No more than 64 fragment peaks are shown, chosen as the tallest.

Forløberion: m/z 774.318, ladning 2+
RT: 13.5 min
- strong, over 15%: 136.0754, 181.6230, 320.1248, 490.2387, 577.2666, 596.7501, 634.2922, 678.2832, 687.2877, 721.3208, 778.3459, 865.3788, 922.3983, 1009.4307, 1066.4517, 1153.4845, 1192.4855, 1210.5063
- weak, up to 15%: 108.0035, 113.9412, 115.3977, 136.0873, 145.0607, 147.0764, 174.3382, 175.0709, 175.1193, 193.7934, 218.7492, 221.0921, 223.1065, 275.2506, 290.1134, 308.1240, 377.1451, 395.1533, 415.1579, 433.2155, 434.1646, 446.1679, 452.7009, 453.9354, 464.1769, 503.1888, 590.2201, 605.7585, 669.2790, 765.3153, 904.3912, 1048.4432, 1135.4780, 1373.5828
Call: SSYGSGSGSGSGSGSGNR (confidence 99%)
Share of listed intensity explained: 89%; Neutral mass: 1546.621 Da
Ions assigned: 136.0754 -> imm Y | 145.0607 -> int GS | 147.0764 -> a2 | 175.0709 -> b2 | 175.1193 -> y1 | 221.0921 -> int YG | 290.1134 -> int SYG-H2O | 308.1240 -> int SYG | 320.1248 -> b3-H2O | 377.1451 -> b4-H2O | 395.1533 -> b4 | 433.2155 -> y4 | 452.7009 -> y11-H2O 2+ | 464.1769 -> b5-H2O | 490.2387 -> y5 | 577.2666 -> y6 | 596.7501 -> y15-H2O 2+ | 605.7585 -> y15 2+ | 634.2922 -> y7 | 678.2832 -> y16-H2O 2+ | 687.2877 -> y16 2+ | 721.3208 -> y8 | 765.3153 -> precursor-H2O 2+ | 778.3459 -> y9 | 865.3788 -> y10 | 904.3912 -> y11-H2O | 922.3983 -> y11 | 1009.4307 -> y12 | 1048.4432 -> y13-H2O | 1066.4517 -> y13 | 1135.4780 -> y14-H2O | 1153.4845 -> y14 | 1192.4855 -> y15-H2O | 1210.5063 -> y15 | 1373.5828 -> y16

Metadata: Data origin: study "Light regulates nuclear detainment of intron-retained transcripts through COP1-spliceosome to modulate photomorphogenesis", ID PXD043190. Sample origin: Arabidopsis thaliana. Conditions of this sample: genotype: DCS3 overexpression (HA tag); treatment: immunoprecipitation bait DCS3 (HA tag). enzyme=trypsin. Data were collected with HCD fragmentation on Orbitrap Fusion.